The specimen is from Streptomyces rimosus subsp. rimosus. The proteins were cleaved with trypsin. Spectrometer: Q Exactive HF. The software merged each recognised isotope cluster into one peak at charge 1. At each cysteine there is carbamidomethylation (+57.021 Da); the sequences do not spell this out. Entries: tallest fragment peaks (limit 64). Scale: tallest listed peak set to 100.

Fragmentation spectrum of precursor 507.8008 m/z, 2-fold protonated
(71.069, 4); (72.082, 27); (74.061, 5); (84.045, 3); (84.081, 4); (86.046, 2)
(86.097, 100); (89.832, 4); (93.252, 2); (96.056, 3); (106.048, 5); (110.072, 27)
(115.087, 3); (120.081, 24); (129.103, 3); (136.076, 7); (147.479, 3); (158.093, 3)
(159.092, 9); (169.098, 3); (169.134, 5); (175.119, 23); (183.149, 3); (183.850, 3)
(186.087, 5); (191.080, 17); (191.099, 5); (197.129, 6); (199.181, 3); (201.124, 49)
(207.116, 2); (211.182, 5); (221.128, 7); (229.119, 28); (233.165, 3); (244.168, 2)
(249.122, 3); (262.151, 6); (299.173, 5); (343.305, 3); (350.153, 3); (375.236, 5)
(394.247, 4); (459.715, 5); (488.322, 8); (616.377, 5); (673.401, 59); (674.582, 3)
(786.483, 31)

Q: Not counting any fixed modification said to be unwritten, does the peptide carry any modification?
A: The answer is no.

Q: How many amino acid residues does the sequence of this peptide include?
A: It contains 9 residues.

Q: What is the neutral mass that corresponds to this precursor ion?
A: Multiplying (m/z − 1.00728) by 2 gives a neutral mass of 1013.587 Da.

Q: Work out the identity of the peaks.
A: y1+ +R (175.119); y2+ +S (262.151); y3+ +L (375.236); y4+ +L (488.322); y5+ +Q (616.377); y6+ +G (673.401); y7+ +I (786.483); b2+ +DL (229.119); y1-NH3+ (158.093); a2+ (201.124); int(GQ) (186.087); int(IGQ) (299.173); immonium Q-NH3 (84.045); immonium L/I (86.097)

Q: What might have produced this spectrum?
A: DLIGQLLSR
Match probability: 99%
Runners-up: n/a

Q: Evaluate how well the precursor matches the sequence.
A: The mass error is +0.1 ppm, as the calculated m/z is 507.8007.

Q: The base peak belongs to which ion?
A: m/z 86.097 is immonium L/I: the immonium ion of leucine or isoleucine.

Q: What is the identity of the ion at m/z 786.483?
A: m/z 786.483 is y7+: the last 7 residues (IGQLLSR), charge 1+.